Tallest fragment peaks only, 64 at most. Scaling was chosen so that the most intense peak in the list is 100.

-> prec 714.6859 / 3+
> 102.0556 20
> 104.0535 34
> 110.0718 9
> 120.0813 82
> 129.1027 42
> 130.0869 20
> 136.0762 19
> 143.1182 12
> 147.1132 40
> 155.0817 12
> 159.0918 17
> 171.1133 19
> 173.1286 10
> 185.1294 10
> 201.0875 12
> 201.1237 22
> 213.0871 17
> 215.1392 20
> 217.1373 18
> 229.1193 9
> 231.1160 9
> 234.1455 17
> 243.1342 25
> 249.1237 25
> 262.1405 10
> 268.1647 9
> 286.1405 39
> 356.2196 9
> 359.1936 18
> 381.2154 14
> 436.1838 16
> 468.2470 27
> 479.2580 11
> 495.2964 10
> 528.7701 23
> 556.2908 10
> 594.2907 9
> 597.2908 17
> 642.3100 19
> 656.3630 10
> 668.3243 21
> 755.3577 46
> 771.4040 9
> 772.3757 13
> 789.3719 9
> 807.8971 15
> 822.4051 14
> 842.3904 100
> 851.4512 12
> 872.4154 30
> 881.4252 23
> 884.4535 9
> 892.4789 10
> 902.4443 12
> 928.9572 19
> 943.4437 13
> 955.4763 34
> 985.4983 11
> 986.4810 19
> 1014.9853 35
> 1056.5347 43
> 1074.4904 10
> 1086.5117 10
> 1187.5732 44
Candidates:
  LGDLEERTAAMLSSAESFSK, probability 99%
Elemental formula: C90H148N24O34S
Calculated mass: 2141.0310 Da
Precursor error: +2.2 ppm
Matched intensity: 74%
Protein match: Syntaxin-binding protein 5 (STXBP5, Q5T5C0)
Protein positions: 1115-1134
Organism: Homo sapiens
Neutral mass: 2141.036 Da
Ions assigned: y8 842.3904; imm F 120.0813; y7 755.3577; b11 1187.5732; b10 1056.5347; y1-H2O 129.1027; y1 147.1132; b3 286.1405; y19^2 1014.9853; y9 955.4763; imm M 104.0535; y16^2 872.4154; y4 468.2470; LE internal 243.1342; b17^2 881.4252; b10^2 528.7701; LS internal 201.1237; y6 668.3243; LE-CO internal 215.1392; imm E 102.0556; y1-NH3 130.0869; y18^2 986.4810; b2 171.1133; y17^2 928.9572; LSSA internal 359.1936; y5 597.2908; y2 234.1455; y15^2 807.8971; y3 381.2154; a2 143.1182; AE internal 201.0875; b9 985.4983; LS-CO internal 173.1286; y10 1086.5117; DL internal 229.1193; b11^2 594.2907

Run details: Sample source (organism): Homo sapiens. Conditions of this sample: material: colorectal tissue, microdissected cells (FFPE); clinical group: adenoma. Proteins were subjected to digestion with trypsin. The method of fragmentation was HCD.